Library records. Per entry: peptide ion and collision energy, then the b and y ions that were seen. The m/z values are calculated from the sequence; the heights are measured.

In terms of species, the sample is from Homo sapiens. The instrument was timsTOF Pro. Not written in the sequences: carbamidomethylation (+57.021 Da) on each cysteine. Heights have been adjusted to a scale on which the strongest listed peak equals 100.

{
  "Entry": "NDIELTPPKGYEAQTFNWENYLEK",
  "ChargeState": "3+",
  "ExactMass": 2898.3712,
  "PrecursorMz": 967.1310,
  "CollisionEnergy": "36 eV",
  "msms": [[230.08,46,"b_2"],[343.16,57,"b_3"],[389.24,61,"y_3"],[472.20,87,"b_4"],[491.24,83,"y_7²⁺"],[552.30,39,"y_4"],[585.29,42,"b_5"],[621.79,91,"y_9²⁺"],[666.35,94,"y_5"],[672.32,65,"y_10²⁺"],[686.34,53,"b_6"],[714.85,65,"b_13²⁺"],[771.86,79,"y_12²⁺"],[778.88,7,"b_14²⁺"],[795.39,48,"y_6"],[829.41,87,"b_15²⁺"],[836.39,8,"y_13²⁺"],[902.94,100,"b_16²⁺"],[959.96,40,"b_17²⁺"],[981.47,52,"y_7"],[1053.00,100,"b_18²⁺"],[1095.51,45,"y_8"],[1107.53,80,"y_18²⁺"],[1117.52,70,"b_19²⁺"],[1158.05,76,"y_19²⁺"],[1214.59,69,"y_20²⁺"],[1228.62,50,"b_11"],[1242.58,17,"y_9"],[1279.12,44,"y_21²⁺"]]
}

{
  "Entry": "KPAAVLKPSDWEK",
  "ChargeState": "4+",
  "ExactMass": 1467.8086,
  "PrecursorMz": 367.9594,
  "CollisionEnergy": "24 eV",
  "msms": [[226.15,100,"b_2"],[297.19,63,"b_3"],[368.23,63,"b_4"],[462.23,83,"y_3"],[577.26,75,"y_4"],[664.29,22,"y_5"],[761.35,52,"y_6"]]
}

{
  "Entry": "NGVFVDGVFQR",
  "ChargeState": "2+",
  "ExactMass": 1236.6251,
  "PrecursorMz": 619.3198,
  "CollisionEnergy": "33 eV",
  "msms": [[271.14,65,"b_3"],[418.21,32,"b_4"],[450.25,8,"y_3"],[549.31,13,"y_4"],[606.34,25,"y_5"],[721.36,100,"y_6"],[820.43,29,"y_7"],[967.50,52,"y_8"],[1123.59,17,"y_10"]]
}

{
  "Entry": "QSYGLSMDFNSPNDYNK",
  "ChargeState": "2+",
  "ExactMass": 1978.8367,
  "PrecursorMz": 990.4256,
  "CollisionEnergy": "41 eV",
  "msms": [[636.30,100,"b_6"],[750.34,58,"y_6"],[767.34,52,"b_7"],[837.37,36,"y_7"],[951.42,25,"y_8"],[1098.49,57,"y_9"],[1213.51,54,"y_10"]]
}

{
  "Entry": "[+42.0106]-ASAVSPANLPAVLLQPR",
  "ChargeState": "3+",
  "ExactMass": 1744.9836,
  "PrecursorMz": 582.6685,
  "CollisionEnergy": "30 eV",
  "msms": [[272.12,48,"b_3"],[272.17,39,"y_2"],[371.19,58,"b_4"],[400.23,33,"y_3"],[447.28,87,"y_8²⁺"],[458.22,37,"b_5"],[513.31,56,"y_4"],[626.40,100,"y_5"],[644.89,28,"y_12²⁺"],[688.41,43,"y_13²⁺"],[725.47,30,"y_6"],[796.50,38,"y_7"],[853.44,34,"b_9"],[893.56,89,"y_8"],[1006.64,25,"y_9"]]
}